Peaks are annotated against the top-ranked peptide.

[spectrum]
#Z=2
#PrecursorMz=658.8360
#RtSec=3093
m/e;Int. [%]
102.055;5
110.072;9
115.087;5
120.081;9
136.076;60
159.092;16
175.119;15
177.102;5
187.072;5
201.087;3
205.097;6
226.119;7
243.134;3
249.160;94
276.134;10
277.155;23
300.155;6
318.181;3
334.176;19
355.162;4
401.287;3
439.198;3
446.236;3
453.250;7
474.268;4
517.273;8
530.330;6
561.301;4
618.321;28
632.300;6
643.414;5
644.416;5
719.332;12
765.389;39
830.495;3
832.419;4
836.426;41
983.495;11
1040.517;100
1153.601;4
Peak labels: 175.119 is y1+; 474.268 is y4+; 561.301 is y5+; 618.321 is y6+; 765.389 is y7+; 836.426 is y8+; 983.495 is y9+; 1040.517 is y10+; 1153.601 is y11+; 277.155 is b2+; 334.176 is b3+; 249.160 is a2+; 177.102 is internal GF-CO; 205.097 is internal GF; 243.134 is internal LE; 276.134 is internal GFA; 300.155 is internal GLE; 318.181 is internal IGF; 102.055 is imm(E); 120.081 is imm(F); 136.076 is imm(Y)
Interpretation: YIGFAFGSGLER, near certain, 99%
Modifications: none
Calculated mass: 1315.6561 Da
Error: +1.0 ppm
Bond coverage: 9 of 11
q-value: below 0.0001
Measured neutral mass: 1315.657 Da
Order not shown by the fragments: G9-E11

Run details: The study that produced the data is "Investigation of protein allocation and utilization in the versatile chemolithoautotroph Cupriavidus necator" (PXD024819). Sample: Cupriavidus necator H16. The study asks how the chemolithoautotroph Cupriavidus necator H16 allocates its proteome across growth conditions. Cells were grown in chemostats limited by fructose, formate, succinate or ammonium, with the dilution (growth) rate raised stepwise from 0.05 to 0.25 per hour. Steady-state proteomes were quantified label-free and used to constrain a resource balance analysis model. The sample: strain: H16 (DSM 428); genome: GCA_000009285.2; material: whole cells; setting: chemostat steady state; medium: minimal medium, ammonium limitation (fructose carbon source); dilution rate: 0.20 per hour. Peptides were produced with trypsin as the protease. Instrument: Q Exactive HF; fragmentation: HCD.